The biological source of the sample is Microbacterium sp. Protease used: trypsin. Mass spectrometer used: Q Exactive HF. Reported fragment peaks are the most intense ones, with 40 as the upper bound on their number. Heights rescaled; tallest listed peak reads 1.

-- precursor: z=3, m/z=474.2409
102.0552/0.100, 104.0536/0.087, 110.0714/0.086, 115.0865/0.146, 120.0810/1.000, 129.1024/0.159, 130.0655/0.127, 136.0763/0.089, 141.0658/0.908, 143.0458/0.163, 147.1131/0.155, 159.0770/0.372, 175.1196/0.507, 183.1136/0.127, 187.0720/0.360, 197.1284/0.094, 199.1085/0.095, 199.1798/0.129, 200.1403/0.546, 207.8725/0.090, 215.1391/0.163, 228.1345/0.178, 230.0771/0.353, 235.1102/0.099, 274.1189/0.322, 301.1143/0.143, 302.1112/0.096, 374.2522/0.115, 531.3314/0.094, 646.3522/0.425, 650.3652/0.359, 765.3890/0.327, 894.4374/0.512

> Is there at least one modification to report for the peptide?
The answer is no.

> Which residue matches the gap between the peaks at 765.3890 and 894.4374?
For a gap of 129.0484, the match is glutamate (E), with residue mass 129.0426.

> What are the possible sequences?
  ADNLIEDFEARK [very strong]

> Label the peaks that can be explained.
immonium E at 102.06, immonium F at 120.08, y1-H2O at 129.10, y1 at 147.11, a2 at 159.08, b2 at 187.07, b3 at 301.11, y3 at 374.25, y5 at 650.37, y6 at 765.39, y7 at 894.44

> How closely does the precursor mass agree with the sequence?
The calculated m/z is 474.2404, so the error is +1.0 ppm.

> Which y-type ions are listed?
y1, y3, y5, y6 and y7.

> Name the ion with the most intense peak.
Peak m/z 120.0810 -> immonium F: the immonium ion of phenylalanine.